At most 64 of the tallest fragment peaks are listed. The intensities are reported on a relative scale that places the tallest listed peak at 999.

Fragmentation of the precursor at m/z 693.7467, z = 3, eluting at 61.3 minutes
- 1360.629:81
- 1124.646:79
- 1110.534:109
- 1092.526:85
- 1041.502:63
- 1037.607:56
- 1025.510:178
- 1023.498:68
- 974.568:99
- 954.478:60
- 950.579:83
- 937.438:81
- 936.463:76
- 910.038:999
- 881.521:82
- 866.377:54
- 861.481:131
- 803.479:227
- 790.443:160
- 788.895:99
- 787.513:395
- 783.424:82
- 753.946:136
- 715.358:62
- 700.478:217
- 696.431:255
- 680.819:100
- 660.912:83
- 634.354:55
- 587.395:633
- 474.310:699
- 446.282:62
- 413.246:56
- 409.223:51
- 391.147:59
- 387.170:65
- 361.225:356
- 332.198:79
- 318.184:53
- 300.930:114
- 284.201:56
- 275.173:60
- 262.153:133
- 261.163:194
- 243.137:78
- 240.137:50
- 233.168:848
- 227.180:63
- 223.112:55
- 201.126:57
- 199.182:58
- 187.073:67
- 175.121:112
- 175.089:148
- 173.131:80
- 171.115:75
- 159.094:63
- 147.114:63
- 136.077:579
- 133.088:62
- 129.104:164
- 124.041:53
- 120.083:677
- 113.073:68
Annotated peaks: 147.11 [y1 +K], 275.17 [y3 +GA], 332.20 [y4 +G], 660.91 [y13++], 696.43 [y14++ +A], 753.95 [y15++ +D], 803.48 [y16++ +V], 881.52 [y18++ +GV], 910.04 [y19++ +G], 261.16 [b2 +FI], 318.18 [b3 +G], 129.10 [y1-H2O], 201.13 [y2-NH3], 233.17 [a2], 284.20 [int(LVA)], 120.08 [imm F]
Proposed peptides:
1. FIGGVVDAPERPLVAILGGAK [0.90]
Mods: none; Precursor error: +14.2 ppm; Bonds covered: 9 of 20; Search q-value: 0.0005; Precursor neutral mass: 2078.218 Da; Order not fixed by the main ion series: F1-I2, G4-V5, P9-L17, G19-A20

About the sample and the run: Proteolysis was carried out with trypsin. Spectra were recorded on Q Exactive HF-X using HCD fragmentation.